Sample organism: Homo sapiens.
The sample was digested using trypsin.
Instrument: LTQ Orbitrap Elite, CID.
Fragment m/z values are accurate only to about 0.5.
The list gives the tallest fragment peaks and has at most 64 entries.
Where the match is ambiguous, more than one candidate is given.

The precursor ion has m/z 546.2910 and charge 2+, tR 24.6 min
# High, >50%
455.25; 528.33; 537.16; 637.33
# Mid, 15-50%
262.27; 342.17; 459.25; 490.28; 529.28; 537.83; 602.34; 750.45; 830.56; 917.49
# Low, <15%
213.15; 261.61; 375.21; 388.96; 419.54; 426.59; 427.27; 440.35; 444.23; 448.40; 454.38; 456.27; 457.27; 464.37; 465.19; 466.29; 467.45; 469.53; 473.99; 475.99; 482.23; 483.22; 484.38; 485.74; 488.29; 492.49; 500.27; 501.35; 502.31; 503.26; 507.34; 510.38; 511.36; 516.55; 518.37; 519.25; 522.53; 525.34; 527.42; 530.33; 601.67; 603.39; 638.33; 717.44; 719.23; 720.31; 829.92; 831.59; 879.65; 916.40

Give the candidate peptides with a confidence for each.
#1 (fo)-LAELFDLSR (confidence 0.90)

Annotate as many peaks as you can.
213.15,b(2)
262.27,y(2)
342.17,b(3)
375.21,y(3)
427.27,a(4)
440.35,y(7)++
455.25,b(4)
456.27,b(4) M+1
490.28,y(4)
537.16,p-H2O++
602.34,b(5)
603.39,b(5) M+1
637.33,y(5)
638.33,y(5) M+1
717.44,b(6)
750.45,y(6)
830.56,b(7)
831.59,b(7) M+1
917.49,b(8)

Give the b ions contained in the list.
b2, b3, b4, b5, b6, b7 and b8.